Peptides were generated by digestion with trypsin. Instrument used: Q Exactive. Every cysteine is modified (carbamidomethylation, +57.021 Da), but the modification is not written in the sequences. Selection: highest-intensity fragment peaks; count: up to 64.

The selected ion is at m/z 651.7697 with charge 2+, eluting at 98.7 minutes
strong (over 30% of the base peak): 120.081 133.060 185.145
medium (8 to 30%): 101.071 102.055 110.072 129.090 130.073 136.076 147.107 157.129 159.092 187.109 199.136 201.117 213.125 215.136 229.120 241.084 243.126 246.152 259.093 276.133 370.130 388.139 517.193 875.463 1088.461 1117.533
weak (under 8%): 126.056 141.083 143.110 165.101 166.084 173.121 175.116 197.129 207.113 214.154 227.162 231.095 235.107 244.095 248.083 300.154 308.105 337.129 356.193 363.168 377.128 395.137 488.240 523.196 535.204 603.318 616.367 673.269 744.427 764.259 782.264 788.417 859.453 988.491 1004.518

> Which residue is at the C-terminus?
It is asparagine (N).

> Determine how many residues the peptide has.
10 residues long.

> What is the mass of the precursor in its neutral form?
1301.525 Da. Working: subtract the proton mass 1.00728 from the m/z, then multiply by 2.

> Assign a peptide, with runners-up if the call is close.
EEEFCSFQIN
Chance of being right: 99%

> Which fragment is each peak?
101.071 (imm. Q), 102.055 (a1), 120.081 (imm. F), 133.060 (y1), 229.120 (y2-NH3), 231.095 (a2), 241.084 (b2-H2O), 259.093 (b2), 356.193 (y3-H2O), 363.168 (internal-SFQ), 370.130 (b3-H2O), 377.128 (internal-FCS-H2O), 388.139 (b3), 395.137 (internal-FCS), 517.193 (b4-H2O), 523.196 (internal-CSFQ), 535.204 (b4), 764.259 (b6-H2O), 782.264 (b6)

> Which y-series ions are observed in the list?
y1.

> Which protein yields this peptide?
Cystatin-D (CST5, P28325), residues 115 to 124.

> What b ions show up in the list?
b2, b3, b4 and b6.